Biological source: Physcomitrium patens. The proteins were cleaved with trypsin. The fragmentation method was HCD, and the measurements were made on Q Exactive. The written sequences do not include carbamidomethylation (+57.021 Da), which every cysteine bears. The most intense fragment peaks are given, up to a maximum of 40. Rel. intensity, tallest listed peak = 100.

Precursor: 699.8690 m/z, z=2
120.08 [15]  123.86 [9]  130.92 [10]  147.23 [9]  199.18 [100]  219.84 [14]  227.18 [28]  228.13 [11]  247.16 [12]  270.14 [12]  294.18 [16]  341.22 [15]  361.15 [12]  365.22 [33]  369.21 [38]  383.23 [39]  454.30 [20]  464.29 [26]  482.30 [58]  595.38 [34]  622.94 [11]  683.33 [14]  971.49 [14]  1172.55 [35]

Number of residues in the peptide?
Residues: 12.

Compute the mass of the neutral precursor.
The neutral mass is 1397.723 Da, from (m/z − 1.00728) × 2.

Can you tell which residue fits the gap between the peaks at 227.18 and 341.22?
Delta = 114.04; match: asparagine (N) (residue mass 114.04).

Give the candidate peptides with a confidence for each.
LINSTDQYVAFK
Estimated probability: 99%

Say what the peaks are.
immonium F at 120.08, a2 at 199.18, b2 at 227.18, internal IN at 228.13, y2 at 294.18, b3 at 341.22, y3 at 365.22, y4 at 464.29, y8 at 971.49, y10 at 1172.55

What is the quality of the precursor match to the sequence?
The computed m/z is 699.8668; the error is therefore +3.1 ppm.

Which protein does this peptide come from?
MSP domain-containing protein (LOC112276005, A9RI85), residues 29 to 40.